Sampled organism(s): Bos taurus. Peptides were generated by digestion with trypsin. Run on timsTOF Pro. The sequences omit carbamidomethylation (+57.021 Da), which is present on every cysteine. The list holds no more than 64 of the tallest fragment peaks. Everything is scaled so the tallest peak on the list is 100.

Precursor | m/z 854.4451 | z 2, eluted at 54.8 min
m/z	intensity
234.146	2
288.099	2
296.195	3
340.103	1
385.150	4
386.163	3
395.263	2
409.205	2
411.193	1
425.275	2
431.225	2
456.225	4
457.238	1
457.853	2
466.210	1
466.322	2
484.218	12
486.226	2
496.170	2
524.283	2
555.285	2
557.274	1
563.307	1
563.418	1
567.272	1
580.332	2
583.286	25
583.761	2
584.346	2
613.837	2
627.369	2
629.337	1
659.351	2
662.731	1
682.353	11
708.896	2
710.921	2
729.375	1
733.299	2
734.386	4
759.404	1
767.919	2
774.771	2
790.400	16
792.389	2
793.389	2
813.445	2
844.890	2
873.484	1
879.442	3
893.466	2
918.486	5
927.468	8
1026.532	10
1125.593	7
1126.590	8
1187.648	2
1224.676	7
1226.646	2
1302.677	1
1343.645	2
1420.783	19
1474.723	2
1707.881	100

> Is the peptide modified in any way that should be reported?
Yes. Reportable: acetylation on the N-terminus.

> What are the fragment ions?
  234.146 y2
  288.099 b2
  296.195 internal PVV
  385.150 b3
  395.263 internal PVVV
  456.225 a4
  466.210 b4-H2O
  484.218 b4
  563.307 y12(2+)
  583.286 b5
  682.353 b6
  729.375 b15-NH3(2+)
  759.404 y16-NH3(2+)
  767.919 y16(2+)
  790.400 y9
  918.486 b8
  927.468 y10
  1026.532 y11
  1125.593 y12
  1126.590 y12+i
  1224.676 y13
  1343.645 b14-H2O
  1420.783 y15
  1474.723 b15
  1707.881 precursor

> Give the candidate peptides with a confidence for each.
(ac)-MNPVVVVHGGGASNISK
Estimated probability: 99%

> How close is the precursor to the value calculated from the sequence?
The error is -1.0 ppm, given a calculated m/z of 854.4460.

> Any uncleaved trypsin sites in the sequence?
None.

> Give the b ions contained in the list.
b2, b3, b4, b5, b6, b8 and b15.